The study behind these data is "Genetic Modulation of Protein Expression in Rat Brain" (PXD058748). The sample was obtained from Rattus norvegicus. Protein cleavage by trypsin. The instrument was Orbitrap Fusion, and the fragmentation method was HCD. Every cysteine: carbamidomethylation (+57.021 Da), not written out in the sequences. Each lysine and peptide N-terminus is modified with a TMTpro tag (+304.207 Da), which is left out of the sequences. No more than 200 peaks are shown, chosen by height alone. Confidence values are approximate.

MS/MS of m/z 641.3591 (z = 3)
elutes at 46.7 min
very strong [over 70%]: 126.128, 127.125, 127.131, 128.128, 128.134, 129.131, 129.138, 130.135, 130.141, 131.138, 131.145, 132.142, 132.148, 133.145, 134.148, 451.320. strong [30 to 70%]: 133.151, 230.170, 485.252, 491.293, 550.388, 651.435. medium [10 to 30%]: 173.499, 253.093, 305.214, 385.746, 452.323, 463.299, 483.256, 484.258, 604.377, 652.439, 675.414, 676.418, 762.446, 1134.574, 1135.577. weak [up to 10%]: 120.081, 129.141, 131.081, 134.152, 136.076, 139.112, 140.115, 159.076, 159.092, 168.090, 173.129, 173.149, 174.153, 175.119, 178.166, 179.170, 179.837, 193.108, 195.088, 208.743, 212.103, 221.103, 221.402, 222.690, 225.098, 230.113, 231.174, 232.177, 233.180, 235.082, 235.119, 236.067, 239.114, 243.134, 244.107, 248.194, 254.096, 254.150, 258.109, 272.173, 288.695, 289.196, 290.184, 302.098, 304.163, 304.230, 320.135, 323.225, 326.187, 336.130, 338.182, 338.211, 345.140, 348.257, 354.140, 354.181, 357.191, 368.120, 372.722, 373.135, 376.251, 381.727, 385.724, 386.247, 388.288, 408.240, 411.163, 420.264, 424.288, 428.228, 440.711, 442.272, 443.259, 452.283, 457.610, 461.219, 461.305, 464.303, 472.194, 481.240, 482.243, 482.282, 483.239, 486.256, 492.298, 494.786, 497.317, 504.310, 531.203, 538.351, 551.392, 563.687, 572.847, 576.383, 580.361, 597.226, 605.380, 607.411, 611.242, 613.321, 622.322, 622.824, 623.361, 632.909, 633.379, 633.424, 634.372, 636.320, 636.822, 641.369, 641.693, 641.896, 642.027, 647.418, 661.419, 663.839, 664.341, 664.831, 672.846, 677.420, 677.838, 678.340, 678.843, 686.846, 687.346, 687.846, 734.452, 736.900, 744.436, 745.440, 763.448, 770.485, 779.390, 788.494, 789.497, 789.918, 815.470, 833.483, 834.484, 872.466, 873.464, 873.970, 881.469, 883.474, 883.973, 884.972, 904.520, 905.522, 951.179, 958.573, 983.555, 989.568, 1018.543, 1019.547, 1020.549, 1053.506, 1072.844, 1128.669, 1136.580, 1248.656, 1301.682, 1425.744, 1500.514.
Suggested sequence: WLASAADDHTVK
Probability correct: 0.99
Molecular formula: C74[13C]14H138N18[15N]4O25; Calculated monoisotopic mass: 1921.0555 Da; Precursor mass error: +0.0 ppm; Explained intensity: 80%; Cleavages seen: 11 of 11; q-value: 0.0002; Residues whose order the peaks leave open: none
Marked peaks: 451.320 y1, 550.388 y2, 651.435 y3, 788.494 y4, 1018.543 y6, 491.293 b1, 604.377 b2, 675.414 b3, 762.446 b4, 833.483 b5, 904.520 b6, 1019.547 b7, 1134.574 b8, 636.320 b9^2, 686.846 b10^2, 633.424 y3-H2O, 770.485 y4-H2O, 385.746 y4-H2O^2, 443.259 y5-H2O^2, 744.436 b4-H2O, 815.470 b5-H2O, 677.838 b10-H2O^2, 463.299 a1, 576.383 a2, 647.418 a3, 734.452 a4, 131.081 internal AS-CO, 159.076 internal AS, 212.103 internal ASA-H2O, 221.103 internal HT-H2O, 225.098 internal DH-CO, 230.113 internal ASA, 239.114 internal HT, 253.093 internal DH, 258.109 internal AAD, 302.098 internal ADD, 336.130 internal DHT-H2O, 338.182 internal HTV, 345.140 internal SAAD, 354.140 internal DHT, 368.120 internal DDH, 373.135 internal AADD, 159.092 Imm-W, 305.214 cleaved tag, 126.128 reporter ion, 127.125 reporter ion, 127.131 reporter ion, 128.128 reporter ion, 128.134 reporter ion, 129.131 reporter ion, 129.138 reporter ion, 129.141 reporter ion, 130.135 reporter ion, 130.141 reporter ion, 131.138 reporter ion, 131.145 reporter ion, 132.142 reporter ion, 132.148 reporter ion, 133.145 reporter ion, 133.151 reporter ion, 134.148 reporter ion, 134.152 reporter ion, 254.096 internal DH M+1, 386.247 y4-H2O^2 M+1, 452.323 y1 M+1, 464.303 a1 M+1, 492.298 b1 M+1, 551.392 y2 M+1, 605.380 b2 M+1, 636.822 b9^2 M+1, 652.439 y3 M+1, 676.418 b3 M+1, 677.420 b3 M+2, 687.346 b10^2 M+1, 687.846 b10^2 M+2, 745.440 b4-H2O M+1, 763.448 b4 M+1, 789.497 y4 M+1, 834.484 b5 M+1, 905.522 b6 M+1, 1020.549 b7 M+1, 1135.577 b8 M+1, 1136.580 b8 M+2